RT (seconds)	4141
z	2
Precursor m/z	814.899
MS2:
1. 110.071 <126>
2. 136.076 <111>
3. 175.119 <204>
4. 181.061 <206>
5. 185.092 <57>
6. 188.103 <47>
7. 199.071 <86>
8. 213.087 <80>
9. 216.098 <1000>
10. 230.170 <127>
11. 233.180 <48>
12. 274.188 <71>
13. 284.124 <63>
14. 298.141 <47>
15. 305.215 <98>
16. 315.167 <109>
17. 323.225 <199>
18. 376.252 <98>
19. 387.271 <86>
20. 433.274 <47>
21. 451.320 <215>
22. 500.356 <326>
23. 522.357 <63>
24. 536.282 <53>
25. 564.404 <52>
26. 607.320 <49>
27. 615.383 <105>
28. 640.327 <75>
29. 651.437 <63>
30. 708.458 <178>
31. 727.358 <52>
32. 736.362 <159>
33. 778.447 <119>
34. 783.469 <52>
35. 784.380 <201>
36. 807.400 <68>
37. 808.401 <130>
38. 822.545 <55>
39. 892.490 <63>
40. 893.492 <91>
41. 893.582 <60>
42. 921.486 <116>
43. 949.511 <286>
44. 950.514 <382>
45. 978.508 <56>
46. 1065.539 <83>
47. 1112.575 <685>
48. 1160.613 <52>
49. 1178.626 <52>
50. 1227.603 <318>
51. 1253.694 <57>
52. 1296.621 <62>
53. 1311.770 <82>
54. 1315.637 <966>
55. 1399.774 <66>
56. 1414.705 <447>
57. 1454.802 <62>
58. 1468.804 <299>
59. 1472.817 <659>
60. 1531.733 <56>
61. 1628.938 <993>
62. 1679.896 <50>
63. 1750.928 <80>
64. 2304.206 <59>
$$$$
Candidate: SQVSDYGNYDIIVR
Assignment confidence: firm
Other possibilities: none close
Molecular formula: C71H109N19O25 | Bond coverage: 12 of 13 | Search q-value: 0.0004 | Protein: Sphingosine 1-phosphate receptor 1 (S1pr1, P48303) | Residues: 15-28 | Observed mass: 1627.783 Da
Assigned peaks: 175.119 [y1 +R]; 274.188 [y2 +V]; 387.271 [y3 +I]; 500.356 [y4 +I]; 615.383 [y5 +D]; 778.447 [y6 +Y]; 892.490 [y7 +N]; 949.511 [y8 +G]; 1112.575 [y9 +Y]; 1227.603 [y10 +D]; 216.098 [b2 +SQ]; 315.167 [b3 +V]; 1296.621 [y11-H2O]; 199.071 [b2-NH3]; 298.141 [b3-NH3]; 188.103 [a2]; 136.076 [Y immonium]

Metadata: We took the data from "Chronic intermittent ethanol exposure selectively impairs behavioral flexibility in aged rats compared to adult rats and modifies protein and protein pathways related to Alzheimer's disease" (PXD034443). Sample species: Rattus norvegicus. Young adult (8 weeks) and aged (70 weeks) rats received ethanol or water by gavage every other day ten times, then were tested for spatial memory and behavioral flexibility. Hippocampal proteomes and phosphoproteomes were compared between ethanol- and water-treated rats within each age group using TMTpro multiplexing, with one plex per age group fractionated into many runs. Conditions of this sample: material: hippocampus; time: young adult (8 weeks old at start); tmt mix: ethanol gavage and water gavage rats; fraction: 6. Digestion protease: trypsin. The experiment used Q Exactive HF as its mass spectrometer.